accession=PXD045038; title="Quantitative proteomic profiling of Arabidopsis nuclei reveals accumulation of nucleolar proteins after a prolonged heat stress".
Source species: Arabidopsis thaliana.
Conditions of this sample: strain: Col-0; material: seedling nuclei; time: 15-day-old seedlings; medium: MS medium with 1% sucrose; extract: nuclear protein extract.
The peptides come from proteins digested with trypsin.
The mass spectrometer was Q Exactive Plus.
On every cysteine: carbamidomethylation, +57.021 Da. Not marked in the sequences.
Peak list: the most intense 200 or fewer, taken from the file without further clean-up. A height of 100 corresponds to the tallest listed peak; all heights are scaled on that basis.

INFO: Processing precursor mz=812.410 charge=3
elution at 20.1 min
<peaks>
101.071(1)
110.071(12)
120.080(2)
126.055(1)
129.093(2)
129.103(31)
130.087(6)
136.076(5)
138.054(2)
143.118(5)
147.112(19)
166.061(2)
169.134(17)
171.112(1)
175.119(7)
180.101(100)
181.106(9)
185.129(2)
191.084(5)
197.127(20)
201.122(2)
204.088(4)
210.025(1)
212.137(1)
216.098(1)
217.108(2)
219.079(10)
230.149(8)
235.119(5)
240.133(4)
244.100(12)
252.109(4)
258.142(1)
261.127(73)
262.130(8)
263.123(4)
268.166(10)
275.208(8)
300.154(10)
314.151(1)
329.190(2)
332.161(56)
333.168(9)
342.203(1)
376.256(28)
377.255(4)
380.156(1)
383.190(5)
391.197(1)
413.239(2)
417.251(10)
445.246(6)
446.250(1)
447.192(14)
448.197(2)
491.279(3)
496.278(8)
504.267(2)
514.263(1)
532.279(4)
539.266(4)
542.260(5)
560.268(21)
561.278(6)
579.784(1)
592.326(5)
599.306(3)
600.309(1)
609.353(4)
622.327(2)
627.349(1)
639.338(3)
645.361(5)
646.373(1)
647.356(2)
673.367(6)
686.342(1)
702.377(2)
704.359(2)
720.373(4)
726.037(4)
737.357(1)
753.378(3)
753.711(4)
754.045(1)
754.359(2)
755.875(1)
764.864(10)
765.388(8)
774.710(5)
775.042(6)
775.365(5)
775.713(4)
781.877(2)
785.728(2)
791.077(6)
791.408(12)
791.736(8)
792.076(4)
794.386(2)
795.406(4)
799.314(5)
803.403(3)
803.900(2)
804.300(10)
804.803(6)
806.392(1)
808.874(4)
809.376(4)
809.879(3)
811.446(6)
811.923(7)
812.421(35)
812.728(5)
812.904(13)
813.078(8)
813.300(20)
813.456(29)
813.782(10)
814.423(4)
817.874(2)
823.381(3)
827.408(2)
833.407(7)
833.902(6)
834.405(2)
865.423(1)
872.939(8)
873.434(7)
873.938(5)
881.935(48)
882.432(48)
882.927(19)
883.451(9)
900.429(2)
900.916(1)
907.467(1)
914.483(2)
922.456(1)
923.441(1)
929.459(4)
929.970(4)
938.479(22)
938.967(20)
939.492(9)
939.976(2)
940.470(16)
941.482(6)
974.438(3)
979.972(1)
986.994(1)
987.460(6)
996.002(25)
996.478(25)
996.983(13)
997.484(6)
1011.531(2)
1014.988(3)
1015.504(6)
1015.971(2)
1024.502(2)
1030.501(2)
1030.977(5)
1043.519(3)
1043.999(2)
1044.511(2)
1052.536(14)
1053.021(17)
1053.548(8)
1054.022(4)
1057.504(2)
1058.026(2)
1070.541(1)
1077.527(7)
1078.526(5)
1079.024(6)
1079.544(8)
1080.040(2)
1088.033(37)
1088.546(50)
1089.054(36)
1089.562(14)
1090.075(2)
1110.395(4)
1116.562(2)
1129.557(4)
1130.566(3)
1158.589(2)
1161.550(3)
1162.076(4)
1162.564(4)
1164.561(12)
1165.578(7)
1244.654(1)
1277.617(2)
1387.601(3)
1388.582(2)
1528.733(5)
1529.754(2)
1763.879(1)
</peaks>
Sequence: IM(ox)ALDLPHGGHLSHGYQTDTKK (prob. 99%)
Calculated mass: 2434.2063 Da
Share of listed intensity explained: 54%
Bonds covered: 19 of 21
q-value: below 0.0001
Precursor neutral mass: 2434.208 Da
Order taken from the database: G9-H11
Annotated peaks:
- y1, 147.112
- y2, 275.208
- y3, 376.256
- y4, 491.279
- y5, 592.326
- y6, 720.373
- y7, 883.451
- y8, 940.470
- y9, 1077.527
- y9++, 539.266
- y10, 1164.561
- y11++, 639.338
- y14, 1528.733
- y14++, 764.864
- y15++, 833.407
- y16++, 881.935
- y17++, 938.479
- y18++, 996.002
- y19++, 1052.536
- y20++, 1088.033
- y21++, 1161.550
- y21+++, 774.710
- b2, 261.127
- b3, 332.161
- b4, 445.246
- b5, 560.268
- b6, 673.367
- b8, 907.467
- b11, 1158.589
- b11++, 579.784
- b17++, 922.456
- b19++, 1030.501
- y1-H2O, 129.103
- y1-NH3, 130.087
- y6-H2O, 702.377
- y7-H2O, 865.423
- y8-NH3, 923.441
- y14-H2O++, 755.875
- y16-H2O++, 872.939
- y17-H2O++, 929.459
- y18-H2O++, 986.994
- y18-NH3++, 987.460
- y19-H2O++, 1043.519
- y19-NH3++, 1043.999
- y20-NH3++, 1079.544
- b2-CH4SO, 197.127
- b3-CH4SO, 268.166
- b3-H2O, 314.151
- b5-CH4SO, 496.278
- b5-H2O, 542.260
- a4, 417.251
- a5, 532.279
- a6, 645.361
- precursor-CH4SO+++, 791.077
- precursor-H2O+++, 806.392
- int AL, 185.129
- int M(ox)A-CO, 191.084
- int LS, 201.122
- int TK-H2O, 212.137
- int M(ox)A, 219.079
- int TK, 230.149
- int PH, 235.119
- int HGG, 252.109
- int ALD, 300.154
- int LDL, 342.203
- int ALDL, 413.239
- int M(ox)ALD, 447.192
- int PHGGHL, 599.306
- immonium Q, 101.071
- immonium H, 110.071
- immonium Y, 136.076
- b2 iso1, 262.130
- b3 iso1, 333.168
- b4 iso1, 446.250
- int M(ox)ALD iso1, 448.197
- int PHGGHL iso1, 600.309
- y21+++ iso1, 775.042
- precursor-CH4SO+++ iso1, 791.408
- precursor-CH4SO+++ iso2, 791.736
- precursor-CH4SO+++ iso3, 792.076
- y15++ iso1, 833.902
- y15++ iso2, 834.405
- y16-H2O++ iso1, 873.434
- y16-H2O++ iso2, 873.938
- y16++ iso1, 882.432
- y16++ iso2, 882.927
- y8 iso1, 941.482
- y9 iso1, 1078.526
- y20-NH3++ iso1, 1080.040